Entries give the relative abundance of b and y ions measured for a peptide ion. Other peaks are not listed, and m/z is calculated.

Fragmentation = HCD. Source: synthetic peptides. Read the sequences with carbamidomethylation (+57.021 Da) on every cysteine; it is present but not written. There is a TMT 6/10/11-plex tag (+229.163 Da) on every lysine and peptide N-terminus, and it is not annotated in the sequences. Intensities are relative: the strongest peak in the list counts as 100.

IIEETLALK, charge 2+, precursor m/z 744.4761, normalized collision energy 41
343.254	100	b1
376.276	79	y1
456.338	41	b2
489.360	47	y2
560.397	46	y3
585.381	42	b3
673.481	20	y4
714.424	51	b4
774.529	23	y5
815.471	55	b5
903.571	13	y6
928.555	34	b6
999.592	42	b7
1032.614	17	y7
1112.676	9	b8
1145.698	22	y8

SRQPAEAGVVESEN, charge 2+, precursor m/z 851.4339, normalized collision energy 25
133.061	9	y1
262.103	7	y2
349.135	10	y3
473.303	10	b2
478.178	10	y4
513.780	5	b8^2
563.314	31	b9^2
577.246	9	y5
601.362	8	b3
612.849	37	b10^2
677.370	76	b11^2
693.336	5	y13^2
720.886	32	b12^2
769.452	5	b5
785.407	100	b13^2
804.373	5	y8
898.494	18	b6
969.531	9	b7
1004.453	6	y10
1026.553	6	b8
1125.621	15	b9
1224.690	14	b10
1353.732	15	b11

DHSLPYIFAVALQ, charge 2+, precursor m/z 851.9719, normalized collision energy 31
147.076	17	y1
260.160	14	y2
331.198	3	y3
345.197	1	b1
430.266	2	y4
471.748	44	b6^2
482.256	2	b2
528.290	77	b7^2
569.288	5	b3
601.824	79	b8^2
637.343	100	b9^2
682.372	28	b4
686.877	12	b10^2
722.395	3	b11^2
942.488	5	b6
1055.572	6	b7
1202.641	3	b8
1273.678	4	b9
1372.746	2	b10
1443.783	2	b11

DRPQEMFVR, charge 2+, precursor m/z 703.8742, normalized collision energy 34
175.119	85	y1
345.197	23	b1
493.750	8	b6^2
501.298	23	b2
531.779	100	y8^2
552.296	38	y4
567.284	23	b7^2
616.818	23	b8^2
855.452	15	b5
906.450	46	y7
1133.561	8	b7
1232.630	31	b8

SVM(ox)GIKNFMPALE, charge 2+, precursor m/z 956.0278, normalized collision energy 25
261.145	3	y2
317.202	2	b1
416.271	3	b2
429.234	29	y4
545.838	1	b6^2
560.275	4	y5
563.306	3	b3
602.860	3	b7^2
676.394	19	b8^2
733.412	3	b5
741.914	100	b9^2
790.441	5	b10^2
825.959	38	b11^2
882.501	75	b12^2
1090.669	2	b6
1178.644	6	y8
1348.750	3	y10
1351.781	4	b8
1482.821	15	b9
1495.785	2	y11

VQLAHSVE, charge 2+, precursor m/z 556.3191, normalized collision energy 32
148.060	6	y1
247.129	4	y2
329.239	3	b1
334.161	2	y3
389.742	67	b5^2
433.258	100	b6^2
457.297	7	b2
471.220	8	y4
482.793	14	b7^2
542.257	2	y5
570.381	16	b3
641.418	74	b4
778.477	13	b5
865.509	3	b6